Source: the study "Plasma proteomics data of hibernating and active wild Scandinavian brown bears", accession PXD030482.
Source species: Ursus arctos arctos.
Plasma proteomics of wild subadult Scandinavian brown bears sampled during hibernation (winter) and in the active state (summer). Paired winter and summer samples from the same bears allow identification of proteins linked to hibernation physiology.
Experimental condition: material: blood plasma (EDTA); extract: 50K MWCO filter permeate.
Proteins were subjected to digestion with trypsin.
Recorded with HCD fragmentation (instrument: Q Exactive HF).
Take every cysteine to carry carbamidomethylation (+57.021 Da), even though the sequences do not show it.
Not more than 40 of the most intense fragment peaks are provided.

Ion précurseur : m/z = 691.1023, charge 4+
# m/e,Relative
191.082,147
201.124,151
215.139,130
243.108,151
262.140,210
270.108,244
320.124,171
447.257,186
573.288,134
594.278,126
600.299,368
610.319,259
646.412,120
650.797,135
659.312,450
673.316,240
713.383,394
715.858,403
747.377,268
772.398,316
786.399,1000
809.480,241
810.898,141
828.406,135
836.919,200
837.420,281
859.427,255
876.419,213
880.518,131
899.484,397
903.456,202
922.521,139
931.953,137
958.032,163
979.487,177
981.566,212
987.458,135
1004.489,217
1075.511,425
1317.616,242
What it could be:
  SVGGKEDLIW[+3.9949]ELLNQAQEHYGKDK (0.90)
Mods: oxidation to kynurenine on W10; Monoisotopic mass: 2760.3719 Da; Mass error: +3.0 ppm; Matched intensity: 66%; Bonds covered: 14 of 23; Precursor neutral mass: 2760.380 Da; Order not shown by the fragments: S1-D7, N14-Q15, G21-K22, D23-K24
Interpreted peaks:
m/z 262.140: y2
m/z 447.257: y4
m/z 610.319: y5
m/z 747.377: y6
m/z 876.419: y7
m/z 1004.489: y8
m/z 1075.511: y9
m/z 1317.616: y11
m/z 659.312: y11++
m/z 715.858: y12++
m/z 772.398: y13++
m/z 836.919: y14++
m/z 931.953: y15++
m/z 673.316: b7
m/z 786.399: b8
m/z 899.484: b9
m/z 987.458: y8-NH3
m/z 650.797: y11-NH3++
m/z 828.406: y14-NH3++
m/z 979.487: y16-H2O++
m/z 243.108: internal NQ
m/z 320.124: internal W[+3.9949]E
m/z 837.420: y14++ 13C